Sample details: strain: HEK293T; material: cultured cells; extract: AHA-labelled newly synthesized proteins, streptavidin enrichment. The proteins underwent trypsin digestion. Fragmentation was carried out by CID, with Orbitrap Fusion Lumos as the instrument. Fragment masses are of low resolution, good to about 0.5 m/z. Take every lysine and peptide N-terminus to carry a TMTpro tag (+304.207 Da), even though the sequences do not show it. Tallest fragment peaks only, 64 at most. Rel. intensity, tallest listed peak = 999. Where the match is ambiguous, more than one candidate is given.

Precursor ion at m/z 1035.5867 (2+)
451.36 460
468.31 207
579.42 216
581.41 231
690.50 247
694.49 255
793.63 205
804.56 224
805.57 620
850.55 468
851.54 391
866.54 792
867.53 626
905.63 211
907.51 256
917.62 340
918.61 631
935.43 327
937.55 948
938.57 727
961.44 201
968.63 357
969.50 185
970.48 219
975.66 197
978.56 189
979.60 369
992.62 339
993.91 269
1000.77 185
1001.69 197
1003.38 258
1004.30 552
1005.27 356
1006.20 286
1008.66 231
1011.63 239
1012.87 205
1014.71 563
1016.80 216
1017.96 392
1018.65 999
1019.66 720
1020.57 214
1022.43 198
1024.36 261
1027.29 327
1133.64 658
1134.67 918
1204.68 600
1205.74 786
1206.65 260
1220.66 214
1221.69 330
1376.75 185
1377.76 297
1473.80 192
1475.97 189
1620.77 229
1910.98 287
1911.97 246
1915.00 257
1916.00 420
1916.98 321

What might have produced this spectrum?
YLLGDAPVSPSSQK
Reliability: secure

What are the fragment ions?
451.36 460 y1+
468.31 207 b1+
579.42 216 y2+
581.41 231 b2+
690.50 247 none
694.49 255 b3+
793.63 205 none
804.56 224 none
805.57 620 none
850.55 468 y5+
851.54 391 none
866.54 792 b5+
867.53 626 none
905.63 211 none
907.51 256 none
917.62 340 none
918.61 631 none
935.43 327 none
937.55 948 y6+ or b6+
938.57 727 none
961.44 201 none
968.63 357 none
969.50 185 none
970.48 219 none
975.66 197 none
978.56 189 none
979.60 369 none
992.62 339 none
993.91 269 none
1000.77 185 none
1001.69 197 none
1003.38 258 none
1004.30 552 none
1005.27 356 none
1006.20 286 none
1008.66 231 none
1011.63 239 none
1012.87 205 none
1014.71 563 none
1016.80 216 none
1017.96 392 none
1018.65 999 none
1019.66 720 none
1020.57 214 none
1022.43 198 none
1024.36 261 none
1027.29 327 none
1133.64 658 y8+
1134.67 918 none
1204.68 600 y9+
1205.74 786 none
1206.65 260 none
1220.66 214 b9+
1221.69 330 none
1376.75 185 y11+
1377.76 297 none
1473.80 192 b12-H2O+
1475.97 189 none
1620.77 229 none
1910.98 287 none
1911.97 246 none
1915.00 257 none
1916.00 420 none
1916.98 321 none

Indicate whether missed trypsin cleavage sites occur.
It has none.

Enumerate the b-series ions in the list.
b1, b2, b3, b5 and b9.